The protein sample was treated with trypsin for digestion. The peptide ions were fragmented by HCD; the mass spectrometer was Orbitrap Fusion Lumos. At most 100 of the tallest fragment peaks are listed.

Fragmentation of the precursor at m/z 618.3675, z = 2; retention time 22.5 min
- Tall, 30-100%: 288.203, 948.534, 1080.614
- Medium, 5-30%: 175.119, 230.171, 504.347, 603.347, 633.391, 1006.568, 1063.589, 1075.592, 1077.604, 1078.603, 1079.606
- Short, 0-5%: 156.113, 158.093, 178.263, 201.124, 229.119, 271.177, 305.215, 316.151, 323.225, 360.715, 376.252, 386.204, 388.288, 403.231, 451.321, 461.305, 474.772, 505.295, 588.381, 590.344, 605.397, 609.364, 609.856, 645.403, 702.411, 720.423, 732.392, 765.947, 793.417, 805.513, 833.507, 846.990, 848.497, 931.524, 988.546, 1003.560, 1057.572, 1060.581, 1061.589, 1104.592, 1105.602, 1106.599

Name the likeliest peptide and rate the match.
AK(tmtpro)ESLDLR
Confidence: 0.99

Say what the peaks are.
288.203: y2
948.534: b6
175.119: y1
603.347: y5
633.391: b3
504.347: b2
271.177: y2-NH3
720.423: b4
305.215: tag ion
833.507: b5
158.093: y1-NH3
805.513: a5
386.204: y3-NH3
201.124: int SL
609.364: precursor-H2O²⁺
403.231: y3
732.392: y6
474.772: b6²⁺
360.715: b4²⁺
702.411: b4-H2O
316.151: int SLD
229.119: int LD
605.397: a3
609.856: precursor-NH3²⁺

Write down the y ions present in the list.
y1, y2, y3, y5 and y6.

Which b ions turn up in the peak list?
b2, b3, b4, b5 and b6.

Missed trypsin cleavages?
Yes: after K2 (1 in all).

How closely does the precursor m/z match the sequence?
From the calculated m/z, 618.3676, an error of -0.1 ppm follows.